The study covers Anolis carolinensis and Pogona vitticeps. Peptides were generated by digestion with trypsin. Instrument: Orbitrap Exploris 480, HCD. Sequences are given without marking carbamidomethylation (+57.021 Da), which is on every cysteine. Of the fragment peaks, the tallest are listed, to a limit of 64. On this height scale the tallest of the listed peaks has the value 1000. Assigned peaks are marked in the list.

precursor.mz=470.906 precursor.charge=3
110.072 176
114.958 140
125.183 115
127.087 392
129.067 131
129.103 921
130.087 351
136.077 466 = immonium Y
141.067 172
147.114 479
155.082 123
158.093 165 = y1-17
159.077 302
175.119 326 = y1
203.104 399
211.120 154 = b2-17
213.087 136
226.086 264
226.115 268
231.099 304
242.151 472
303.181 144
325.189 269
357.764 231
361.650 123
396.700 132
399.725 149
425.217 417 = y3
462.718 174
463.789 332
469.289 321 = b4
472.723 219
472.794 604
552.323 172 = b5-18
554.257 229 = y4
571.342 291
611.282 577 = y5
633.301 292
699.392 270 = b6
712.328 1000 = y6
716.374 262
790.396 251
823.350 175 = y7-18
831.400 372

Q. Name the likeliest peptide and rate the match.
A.
- ARLQTETGEYSR - 99%

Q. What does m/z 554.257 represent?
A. At m/z 554.257 the ion is y4, which denotes the last 4 residues (EYSR), charge 1+.

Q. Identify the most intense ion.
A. Ion: y6. m/z: 712.328. Corresponds to the last 6 residues (TGEYSR), charge 1+.

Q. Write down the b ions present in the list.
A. b4 and b6.

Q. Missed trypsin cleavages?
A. missed=1; after R2.